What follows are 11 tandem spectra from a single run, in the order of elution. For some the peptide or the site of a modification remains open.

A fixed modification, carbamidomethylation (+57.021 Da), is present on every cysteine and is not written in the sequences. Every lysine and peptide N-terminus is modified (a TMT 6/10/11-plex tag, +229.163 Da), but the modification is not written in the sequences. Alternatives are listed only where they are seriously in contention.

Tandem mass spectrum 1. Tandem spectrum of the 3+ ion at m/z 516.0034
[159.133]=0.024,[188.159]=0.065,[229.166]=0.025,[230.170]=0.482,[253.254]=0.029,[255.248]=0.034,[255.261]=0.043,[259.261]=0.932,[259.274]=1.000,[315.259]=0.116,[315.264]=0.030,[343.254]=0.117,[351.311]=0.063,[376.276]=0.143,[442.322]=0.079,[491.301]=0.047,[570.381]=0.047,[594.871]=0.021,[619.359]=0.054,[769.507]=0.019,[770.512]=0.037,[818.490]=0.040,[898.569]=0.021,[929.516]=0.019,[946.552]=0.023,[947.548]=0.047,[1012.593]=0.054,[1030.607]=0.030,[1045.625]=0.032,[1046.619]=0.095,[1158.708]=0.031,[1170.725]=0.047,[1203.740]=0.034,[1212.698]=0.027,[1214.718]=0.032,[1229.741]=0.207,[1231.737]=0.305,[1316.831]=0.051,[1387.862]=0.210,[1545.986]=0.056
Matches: no reliable match

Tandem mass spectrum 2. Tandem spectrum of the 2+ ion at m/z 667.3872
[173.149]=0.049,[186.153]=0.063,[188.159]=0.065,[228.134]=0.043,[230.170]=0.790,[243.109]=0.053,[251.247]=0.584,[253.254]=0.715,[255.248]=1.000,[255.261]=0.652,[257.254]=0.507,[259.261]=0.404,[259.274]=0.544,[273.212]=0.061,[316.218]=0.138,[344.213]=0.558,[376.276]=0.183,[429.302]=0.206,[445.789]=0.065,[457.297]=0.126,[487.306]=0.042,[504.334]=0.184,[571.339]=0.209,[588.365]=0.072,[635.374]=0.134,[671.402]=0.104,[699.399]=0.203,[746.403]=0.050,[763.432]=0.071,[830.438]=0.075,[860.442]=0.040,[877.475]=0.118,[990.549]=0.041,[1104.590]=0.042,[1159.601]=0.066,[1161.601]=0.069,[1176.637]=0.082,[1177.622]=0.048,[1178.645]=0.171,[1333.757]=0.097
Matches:
1) NINQMQK (confidence 95%)
Share of listed intensity explained: 38%
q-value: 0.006
Annotated peaks:
[173.149]=0.049 [unassigned],[186.153]=0.063 [unassigned],[188.159]=0.065 [unassigned],[228.134]=0.043 [unassigned],[230.170]=0.790 [cleaved tag],[243.109]=0.053 [unassigned],[251.247]=0.584 [unassigned],[253.254]=0.715 [unassigned],[255.248]=1.000 [unassigned],[255.261]=0.652 [unassigned],[257.254]=0.507 [unassigned],[259.261]=0.404 [unassigned],[259.274]=0.544 [unassigned],[273.212]=0.061 [unassigned],[316.218]=0.138 [a(1)],[344.213]=0.558 [b(1)],[376.276]=0.183 [y(1)],[429.302]=0.206 [a(2)],[445.789]=0.065 [unassigned],[457.297]=0.126 [b(2)],[487.306]=0.042 [y(2)-NH3],[504.334]=0.184 [y(2)],[571.339]=0.209 [b(3)],[588.365]=0.072 [unassigned],[635.374]=0.134 [y(3)],[671.402]=0.104 [a(4)],[699.399]=0.203 [b(4)],[746.403]=0.050 [y(4)-NH3],[763.432]=0.071 [y(4)],[830.438]=0.075 [b(5)],[860.442]=0.040 [y(5)-NH3],[877.475]=0.118 [y(5)],[990.549]=0.041 [unassigned],[1104.590]=0.042 [unassigned],[1159.601]=0.066 [unassigned],[1161.601]=0.069 [unassigned],[1176.637]=0.082 [unassigned],[1177.622]=0.048 [unassigned],[1178.645]=0.171 [unassigned],[1333.757]=0.097 [p]

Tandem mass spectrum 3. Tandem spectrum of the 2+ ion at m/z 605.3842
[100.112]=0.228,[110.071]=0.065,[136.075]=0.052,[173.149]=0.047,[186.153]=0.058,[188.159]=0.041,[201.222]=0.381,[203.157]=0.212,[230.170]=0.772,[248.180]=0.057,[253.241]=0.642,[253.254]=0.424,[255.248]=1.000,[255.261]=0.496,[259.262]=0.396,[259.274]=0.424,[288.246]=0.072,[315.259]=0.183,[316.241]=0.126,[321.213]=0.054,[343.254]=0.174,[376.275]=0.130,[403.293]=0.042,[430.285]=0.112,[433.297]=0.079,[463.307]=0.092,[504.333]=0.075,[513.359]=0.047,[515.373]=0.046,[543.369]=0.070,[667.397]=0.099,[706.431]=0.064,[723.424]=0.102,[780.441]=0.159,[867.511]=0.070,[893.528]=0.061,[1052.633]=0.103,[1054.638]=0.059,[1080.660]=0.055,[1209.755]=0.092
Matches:
1) ISLYAGK (confidence 45%)
2) LSIYAGK (confidence 45%)
Annotated peaks (top candidate):
[100.112]=0.228 [unassigned],[110.071]=0.065 [unassigned],[136.075]=0.052 [immonium Y],[173.149]=0.047 [unassigned],[186.153]=0.058 [unassigned],[188.159]=0.041 [unassigned],[201.222]=0.381 [unassigned],[203.157]=0.212 [unassigned],[230.170]=0.772 [cleaved tag],[248.180]=0.057 [unassigned],[253.241]=0.642 [unassigned],[253.254]=0.424 [unassigned],[255.248]=1.000 [unassigned],[255.261]=0.496 [unassigned],[259.262]=0.396 [unassigned],[259.274]=0.424 [unassigned],[288.246]=0.072 [unassigned],[315.259]=0.183 [a(1)],[316.241]=0.126 [unassigned],[321.213]=0.054 [unassigned],[343.254]=0.174 [b(1)],[376.275]=0.130 [y(1)],[403.293]=0.042 [unassigned],[430.285]=0.112 [b(2)],[433.297]=0.079 [y(2)],[463.307]=0.092 [unassigned],[504.333]=0.075 [y(3)],[513.359]=0.047 [unassigned],[515.373]=0.046 [a(3)],[543.369]=0.070 [b(3)],[667.397]=0.099 [y(4)],[706.431]=0.064 [b(4)],[723.424]=0.102 [unassigned],[780.441]=0.159 [unassigned],[867.511]=0.070 [y(6)],[893.528]=0.061 [unassigned],[1052.633]=0.103 [unassigned],[1054.638]=0.059 [unassigned],[1080.660]=0.055 [unassigned],[1209.755]=0.092 [p]

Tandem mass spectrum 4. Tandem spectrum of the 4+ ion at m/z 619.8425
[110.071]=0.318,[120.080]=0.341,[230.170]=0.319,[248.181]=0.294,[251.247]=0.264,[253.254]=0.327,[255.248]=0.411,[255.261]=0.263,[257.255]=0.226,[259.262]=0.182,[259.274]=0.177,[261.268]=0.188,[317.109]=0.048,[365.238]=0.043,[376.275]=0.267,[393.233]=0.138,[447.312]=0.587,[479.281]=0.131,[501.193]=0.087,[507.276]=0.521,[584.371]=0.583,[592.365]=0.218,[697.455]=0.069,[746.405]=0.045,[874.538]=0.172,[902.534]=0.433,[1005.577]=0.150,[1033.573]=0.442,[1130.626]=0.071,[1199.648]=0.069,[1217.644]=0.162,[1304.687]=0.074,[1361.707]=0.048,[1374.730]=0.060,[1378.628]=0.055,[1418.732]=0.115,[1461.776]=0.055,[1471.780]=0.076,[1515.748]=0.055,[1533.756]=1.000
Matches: no confident match

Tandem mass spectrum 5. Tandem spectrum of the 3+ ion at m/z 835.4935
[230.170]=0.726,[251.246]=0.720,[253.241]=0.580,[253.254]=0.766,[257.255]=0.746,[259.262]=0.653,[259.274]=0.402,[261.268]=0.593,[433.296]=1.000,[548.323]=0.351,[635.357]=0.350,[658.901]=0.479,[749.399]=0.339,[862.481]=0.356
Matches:
1) WSRPLRPLFIINFSDGK (confidence 60%)
Annotated peaks:
[230.170]=0.726 [cleaved tag],[251.246]=0.720 [unassigned],[253.241]=0.580 [unassigned],[253.254]=0.766 [unassigned],[257.255]=0.746 [unassigned],[259.262]=0.653 [unassigned],[259.274]=0.402 [unassigned],[261.268]=0.593 [unassigned],[433.296]=1.000 [y(2)],[548.323]=0.351 [y(3)],[635.357]=0.350 [y(4)],[658.901]=0.479 [unassigned],[749.399]=0.339 [unassigned],[862.481]=0.356 [unassigned]

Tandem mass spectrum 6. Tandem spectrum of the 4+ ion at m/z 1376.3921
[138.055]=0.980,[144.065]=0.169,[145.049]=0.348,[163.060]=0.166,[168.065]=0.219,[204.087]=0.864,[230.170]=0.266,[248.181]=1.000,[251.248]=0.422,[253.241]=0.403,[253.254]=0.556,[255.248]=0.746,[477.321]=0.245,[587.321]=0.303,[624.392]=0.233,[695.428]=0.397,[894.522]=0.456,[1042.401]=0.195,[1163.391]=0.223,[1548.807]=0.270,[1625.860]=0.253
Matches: unidentified

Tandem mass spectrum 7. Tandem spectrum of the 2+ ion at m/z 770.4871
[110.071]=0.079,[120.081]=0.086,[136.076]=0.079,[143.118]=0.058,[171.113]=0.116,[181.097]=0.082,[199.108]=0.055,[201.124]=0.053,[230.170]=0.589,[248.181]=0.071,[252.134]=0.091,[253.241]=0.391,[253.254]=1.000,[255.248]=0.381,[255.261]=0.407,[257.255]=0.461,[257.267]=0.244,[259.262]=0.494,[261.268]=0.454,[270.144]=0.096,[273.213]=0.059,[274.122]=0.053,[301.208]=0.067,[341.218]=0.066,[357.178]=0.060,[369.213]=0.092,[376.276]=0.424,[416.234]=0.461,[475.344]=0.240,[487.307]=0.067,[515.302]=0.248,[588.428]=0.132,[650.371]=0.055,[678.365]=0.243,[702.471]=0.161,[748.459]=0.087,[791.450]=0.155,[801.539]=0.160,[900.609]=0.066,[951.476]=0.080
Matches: none found
Part of the spectrum fits: ADVYLCLVK, 2+, precursor 769.95. Ions: 376.276 y(1) | 416.234 b(2) | 475.344 y(2) | 515.302 b(3) | 588.428 y(3) | 678.365 b(4) | 748.459 y(4) | 791.450 b(5) | 951.476 b(6)

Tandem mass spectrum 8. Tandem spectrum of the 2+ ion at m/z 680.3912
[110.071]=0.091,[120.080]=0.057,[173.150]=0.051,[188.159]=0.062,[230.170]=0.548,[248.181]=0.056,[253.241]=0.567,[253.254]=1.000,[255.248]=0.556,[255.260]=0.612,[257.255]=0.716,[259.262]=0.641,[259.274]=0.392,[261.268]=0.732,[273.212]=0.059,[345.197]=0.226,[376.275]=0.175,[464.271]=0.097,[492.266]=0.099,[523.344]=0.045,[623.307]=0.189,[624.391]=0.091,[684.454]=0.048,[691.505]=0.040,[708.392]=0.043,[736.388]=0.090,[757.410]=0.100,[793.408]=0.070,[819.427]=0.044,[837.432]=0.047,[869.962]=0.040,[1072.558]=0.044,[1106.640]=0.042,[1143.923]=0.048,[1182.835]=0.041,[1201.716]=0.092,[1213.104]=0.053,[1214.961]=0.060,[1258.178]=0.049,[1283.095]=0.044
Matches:
1) DFMLTFK (confidence 85%)
Share of listed intensity explained: 22%
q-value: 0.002
Annotated peaks:
[110.071]=0.091 [unassigned],[120.080]=0.057 [immonium F],[173.150]=0.051 [unassigned],[188.159]=0.062 [unassigned],[230.170]=0.548 [cleaved tag],[248.181]=0.056 [unassigned],[253.241]=0.567 [unassigned],[253.254]=1.000 [unassigned],[255.248]=0.556 [unassigned],[255.260]=0.612 [unassigned],[257.255]=0.716 [unassigned],[259.262]=0.641 [unassigned],[259.274]=0.392 [unassigned],[261.268]=0.732 [unassigned],[273.212]=0.059 [unassigned],[345.197]=0.226 [b(1)],[376.275]=0.175 [y(1)],[464.271]=0.097 [a(2)],[492.266]=0.099 [b(2)],[523.344]=0.045 [y(2)],[623.307]=0.189 [b(3)],[624.391]=0.091 [y(3)],[684.454]=0.048 [unassigned],[691.505]=0.040 [unassigned],[708.392]=0.043 [a(4)],[736.388]=0.090 [b(4)],[757.410]=0.100 [unassigned],[793.408]=0.070 [unassigned],[819.427]=0.044 [b(5)-H2O],[837.432]=0.047 [b(5)],[869.962]=0.040 [unassigned],[1072.558]=0.044 [unassigned],[1106.640]=0.042 [unassigned],[1143.923]=0.048 [unassigned],[1182.835]=0.041 [unassigned],[1201.716]=0.092 [unassigned],[1213.104]=0.053 [unassigned],[1214.961]=0.060 [unassigned],[1258.178]=0.049 [unassigned],[1283.095]=0.044 [unassigned]

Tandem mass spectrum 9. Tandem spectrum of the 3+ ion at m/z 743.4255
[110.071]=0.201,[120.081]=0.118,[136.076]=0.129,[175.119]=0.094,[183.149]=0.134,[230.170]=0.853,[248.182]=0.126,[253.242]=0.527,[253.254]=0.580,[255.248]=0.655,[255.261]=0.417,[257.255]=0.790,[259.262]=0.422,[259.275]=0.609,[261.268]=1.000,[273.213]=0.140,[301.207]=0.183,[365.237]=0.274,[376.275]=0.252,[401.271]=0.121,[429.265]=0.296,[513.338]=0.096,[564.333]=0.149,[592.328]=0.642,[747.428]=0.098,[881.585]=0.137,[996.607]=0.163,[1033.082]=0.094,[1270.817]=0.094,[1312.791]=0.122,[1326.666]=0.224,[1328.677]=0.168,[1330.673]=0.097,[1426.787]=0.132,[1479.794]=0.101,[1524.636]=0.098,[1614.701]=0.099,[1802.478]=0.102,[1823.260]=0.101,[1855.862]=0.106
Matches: unknown

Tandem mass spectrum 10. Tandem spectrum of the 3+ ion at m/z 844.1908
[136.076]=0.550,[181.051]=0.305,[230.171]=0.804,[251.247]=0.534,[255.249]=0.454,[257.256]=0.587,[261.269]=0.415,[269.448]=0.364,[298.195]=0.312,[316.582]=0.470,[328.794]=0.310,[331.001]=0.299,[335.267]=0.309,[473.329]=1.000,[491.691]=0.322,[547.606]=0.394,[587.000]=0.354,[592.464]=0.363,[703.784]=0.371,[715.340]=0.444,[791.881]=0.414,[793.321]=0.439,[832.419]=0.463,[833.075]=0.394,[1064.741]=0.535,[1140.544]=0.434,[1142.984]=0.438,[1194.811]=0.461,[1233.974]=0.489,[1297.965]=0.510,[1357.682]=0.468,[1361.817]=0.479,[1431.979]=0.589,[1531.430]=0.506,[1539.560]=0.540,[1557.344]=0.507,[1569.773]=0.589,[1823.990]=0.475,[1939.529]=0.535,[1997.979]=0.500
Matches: no confident match

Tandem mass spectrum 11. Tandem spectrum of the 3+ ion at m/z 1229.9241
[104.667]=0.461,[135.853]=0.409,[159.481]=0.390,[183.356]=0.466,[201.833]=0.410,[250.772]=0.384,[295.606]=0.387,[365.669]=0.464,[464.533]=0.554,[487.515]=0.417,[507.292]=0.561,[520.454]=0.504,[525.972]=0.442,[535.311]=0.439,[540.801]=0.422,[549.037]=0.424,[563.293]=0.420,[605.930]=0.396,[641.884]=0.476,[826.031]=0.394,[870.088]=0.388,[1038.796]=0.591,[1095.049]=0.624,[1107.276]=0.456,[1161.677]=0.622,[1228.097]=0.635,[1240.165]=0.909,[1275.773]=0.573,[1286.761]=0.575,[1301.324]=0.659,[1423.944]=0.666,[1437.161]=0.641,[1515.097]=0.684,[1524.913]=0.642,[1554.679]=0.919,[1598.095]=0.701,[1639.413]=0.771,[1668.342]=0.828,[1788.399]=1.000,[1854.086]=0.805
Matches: no peptide assigned

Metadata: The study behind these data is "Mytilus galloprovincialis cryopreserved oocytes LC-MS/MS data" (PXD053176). Taxon: Mytilus galloprovincialis. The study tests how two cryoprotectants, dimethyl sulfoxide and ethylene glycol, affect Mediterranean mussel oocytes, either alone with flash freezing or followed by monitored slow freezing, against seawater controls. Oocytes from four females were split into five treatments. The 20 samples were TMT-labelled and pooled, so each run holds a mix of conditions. Experimental condition: material: oocytes; multiplexed conditions: seawater control, DMSO 1.5 M, ethylene glycol 1.5 M, each cryoprotectant with flash freezing or monitored slow freezing; fraction: 7. The protein sample was treated with trypsin for digestion. Source instrument: LTQ Orbitrap Elite.